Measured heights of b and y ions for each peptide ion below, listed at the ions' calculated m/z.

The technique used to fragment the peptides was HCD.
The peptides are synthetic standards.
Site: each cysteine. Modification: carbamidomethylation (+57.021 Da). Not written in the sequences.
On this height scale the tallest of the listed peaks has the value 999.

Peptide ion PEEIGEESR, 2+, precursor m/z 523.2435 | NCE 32
m/z 175.12, intensità 130 y1
m/z 227.10, intensità 679 b2
m/z 262.15, intensità 230 y2
m/z 356.15, intensità 709 b3
m/z 391.19, intensità 120 y3
m/z 469.23, intensità 120 b4
m/z 520.24, intensità 70 y4
m/z 526.25, intensità 20 b5
m/z 577.26, intensità 889 y5
m/z 655.29, intensità 20 b6
m/z 690.34, intensità 549 y6
m/z 784.34, intensità 20 b7
m/z 819.38, intensità 999 y7
m/z 948.43, intensità 679 y8

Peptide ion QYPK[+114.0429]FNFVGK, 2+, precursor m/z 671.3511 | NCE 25
m/z 147.11, intensità 20 y1
m/z 204.13, intensità 130 y2
m/z 292.13, intensità 90 b2
m/z 303.20, intensità 30 y3
m/z 450.27, intensità 20 y4
m/z 525.79, intensità 999 y8^2
m/z 564.31, intensità 50 y5
m/z 607.32, intensità 40 y9^2
m/z 711.38, intensità 80 y6
m/z 953.52, intensità 30 y7
m/z 1050.57, intensità 370 y8

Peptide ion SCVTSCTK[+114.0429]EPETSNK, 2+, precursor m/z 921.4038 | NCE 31
m/z 248.07, intensità 619 b2
m/z 261.16, intensità 140 y2
m/z 347.14, intensità 250 b3
m/z 348.19, intensità 210 y3
m/z 448.19, intensità 140 b4
m/z 449.24, intensità 180 y4
m/z 675.33, intensità 999 y6
m/z 697.81, intensità 90 y11^2
m/z 748.34, intensità 160 y12^2
m/z 797.87, intensità 110 y13^2
m/z 804.37, intensità 250 y7
m/z 1038.43, intensità 130 b8
m/z 1046.51, intensità 180 y8
m/z 1147.56, intensità 240 y9
m/z 1167.48, intensità 220 b9
m/z 1307.59, intensità 240 y10
m/z 1394.62, intensità 300 y11
m/z 1495.67, intensità 270 y12

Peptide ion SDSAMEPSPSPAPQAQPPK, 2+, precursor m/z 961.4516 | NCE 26
m/z 244.17, intensità 30 y2
m/z 341.22, intensità 519 y3
m/z 361.14, intensità 70 b4
m/z 469.28, intensità 30 y4
m/z 492.18, intensità 120 b5
m/z 540.31, intensità 20 y5
m/z 559.30, intensità 80 y11^2
m/z 621.22, intensità 410 b6
m/z 651.35, intensità 470 y13^2
m/z 715.87, intensità 130 y14^2
m/z 718.27, intensità 10 b7
m/z 765.43, intensità 130 y7
m/z 781.39, intensità 50 y15^2
m/z 805.30, intensità 100 b8
m/z 816.91, intensità 20 y16^2
m/z 860.42, intensità 40 y17^2
m/z 933.52, intensità 140 y9
m/z 989.39, intensità 50 b10
m/z 1020.55, intensità 20 y10
m/z 1117.60, intensità 280 y11
m/z 1157.48, intensità 60 b12
m/z 1204.63, intensità 50 y12
m/z 1301.68, intensità 999 y13
m/z 1430.73, intensità 80 y14
m/z 1453.63, intensità 20 b15
m/z 1581.68, intensità 130 b16

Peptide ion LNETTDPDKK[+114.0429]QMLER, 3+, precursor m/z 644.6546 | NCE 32
m/z 175.12, intensità 120 y1
m/z 228.13, intensità 200 b2
m/z 304.16, intensità 20 y2
m/z 357.18, intensità 70 b3
m/z 417.25, intensità 60 y3
m/z 523.79, intensità 90 y7^2
m/z 548.29, intensità 100 y4
m/z 581.31, intensità 50 y8^2
m/z 629.83, intensità 999 y9^2
m/z 676.34, intensità 150 y5
m/z 687.35, intensità 140 y10^2
m/z 737.87, intensità 210 y11^2
m/z 788.39, intensità 390 y12^2
m/z 852.91, intensità 270 y13^2
m/z 909.94, intensità 240 y14^2
m/z 918.48, intensità 130 y6
m/z 1046.58, intensità 80 y7
m/z 1161.60, intensità 50 y8
m/z 1258.66, intensità 190 y9
m/z 1373.68, intensità 30 y10

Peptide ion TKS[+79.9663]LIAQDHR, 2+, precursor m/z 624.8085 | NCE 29
m/z 175.12, intensità 210 y1
m/z 230.15, intensità 789 b2
m/z 312.18, intensità 999 y2
m/z 427.20, intensità 60 y3
m/z 510.23, intensità 90 b4
m/z 555.26, intensità 170 y4
m/z 623.32, intensità 60 b5
m/z 626.30, intensità 639 y5
m/z 739.38, intensità 400 y6
m/z 852.47, intensità 330 y7
m/z 937.44, intensità 150 b8
m/z 1019.47, intensità 290 y8

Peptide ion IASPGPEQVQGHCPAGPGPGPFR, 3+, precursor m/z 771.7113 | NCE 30
m/z 175.12, intensità 40 y1
m/z 185.13, intensità 380 b2
m/z 272.16, intensità 150 b3
m/z 287.16, intensità 10 y5^2
m/z 364.20, intensità 90 y7^2
m/z 392.71, intensità 30 y8^2
m/z 476.75, intensità 190 y10^2
m/z 556.77, intensità 110 y11^2
m/z 573.31, intensità 100 y5
m/z 625.30, intensità 50 y12^2
m/z 653.81, intensità 60 y13^2
m/z 681.32, intensità 799 b13^2
m/z 717.84, intensità 60 y14^2
m/z 727.39, intensità 270 y7
m/z 767.37, intensità 120 y15^2
m/z 784.41, intensità 340 y8
m/z 831.40, intensità 70 y16^2
m/z 855.45, intensità 100 y9
m/z 895.92, intensità 40 y17^2
m/z 944.45, intensità 290 y18^2
m/z 952.50, intensità 999 y10
m/z 972.96, intensità 470 y19^2
m/z 1021.49, intensità 659 y20^2
m/z 1065.00, intensità 210 y21^2
m/z 1100.52, intensità 90 y22^2
m/z 1112.53, intensità 250 y11
m/z 1249.59, intensità 50 y12
m/z 1306.61, intensità 80 y13
m/z 1434.67, intensità 60 y14
m/z 1533.74, intensità 20 y15

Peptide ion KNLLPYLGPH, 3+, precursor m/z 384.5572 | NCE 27
m/z 156.08, intensità 430 y1
m/z 212.12, intensità 80 y4^2
m/z 235.16, intensità 20 b4^2
m/z 243.15, intensità 70 b2
m/z 253.13, intensità 420 y2
m/z 283.69, intensità 60 b5^2
m/z 310.15, intensità 839 y3
m/z 342.18, intensità 390 y6^2
m/z 356.23, intensità 440 b3
m/z 423.24, intensità 959 y4
m/z 469.31, intensità 999 b4
m/z 566.37, intensità 430 b5
m/z 586.30, intensità 380 y5
m/z 683.35, intensità 290 y6
m/z 729.43, intensità 340 b6

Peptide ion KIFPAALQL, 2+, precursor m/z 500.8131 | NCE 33
m/z 132.10, intensità 240 y1
m/z 242.19, intensità 30 b2
m/z 243.66, intensità 10 b4^2
m/z 260.16, intensità 130 y2
m/z 314.69, intensità 40 b6^2
m/z 371.24, intensità 120 b7^2
m/z 373.24, intensità 30 y3
m/z 389.25, intensità 170 b3
m/z 557.34, intensità 180 b5
m/z 612.37, intensità 80 y6
m/z 628.38, intensità 999 b6
m/z 741.47, intensità 410 b7
m/z 869.52, intensità 120 b8

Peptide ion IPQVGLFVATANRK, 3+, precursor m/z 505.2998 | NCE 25
m/z 211.14, intensità 83 b2
m/z 295.17, intensità 83 y5^2
m/z 330.69, intensità 167 y6^2
m/z 380.23, intensità 83 y7^2
m/z 417.26, intensità 83 y3
m/z 453.76, intensità 83 y8^2
m/z 488.29, intensità 167 y4
m/z 495.29, intensità 83 b5
m/z 538.81, intensità 250 y10^2
m/z 588.35, intensità 416 y11^2
m/z 589.34, intensità 333 y5
m/z 608.38, intensità 83 b6
m/z 652.38, intensità 583 y12^2
m/z 660.38, intensità 416 y6
m/z 700.90, intensità 999 y13^2
m/z 755.45, intensità 250 b7
m/z 759.45, intensità 83 y7
m/z 854.51, intensità 83 b8

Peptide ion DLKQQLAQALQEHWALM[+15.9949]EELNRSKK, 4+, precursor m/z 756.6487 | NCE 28
m/z 147.11, intensità 250 y1
m/z 229.12, intensità 83 b2
m/z 485.27, intensità 83 b4
m/z 613.33, intensità 166 b5
m/z 700.36, intensità 166 y17^3
m/z 726.41, intensità 166 b6
m/z 752.40, intensità 999 b13^2
m/z 766.73, intensità 166 y19^3
m/z 804.42, intensità 166 y20^3
m/z 847.11, intensità 83 y21^3
m/z 889.79, intensità 166 y22^3
m/z 893.95, intensità 83 y14^2
m/z 932.49, intensità 166 y23^3
m/z 957.98, intensità 166 y15^2
m/z 959.83, intensità 166 b24^3
m/z 1014.52, intensità 166 y16^2
m/z 1050.04, intensità 166 y17^2

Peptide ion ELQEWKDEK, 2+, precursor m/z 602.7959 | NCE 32
m/z 147.11, intensità 420 y1
m/z 243.13, intensità 180 b2
m/z 276.16, intensità 999 y2
m/z 353.18, intensità 639 y5^2
m/z 371.19, intensità 160 b3
m/z 391.18, intensità 500 y3
m/z 481.73, intensità 270 y7^2
m/z 500.24, intensità 120 b4
m/z 519.28, intensità 440 y4
m/z 538.27, intensità 320 y8^2
m/z 686.31, intensità 40 b5
m/z 705.36, intensità 699 y5
m/z 814.41, intensità 20 b6
m/z 834.40, intensità 789 y6
m/z 929.44, intensità 430 b7
m/z 962.46, intensità 500 y7
m/z 1058.48, intensità 110 b8
m/z 1075.54, intensità 20 y8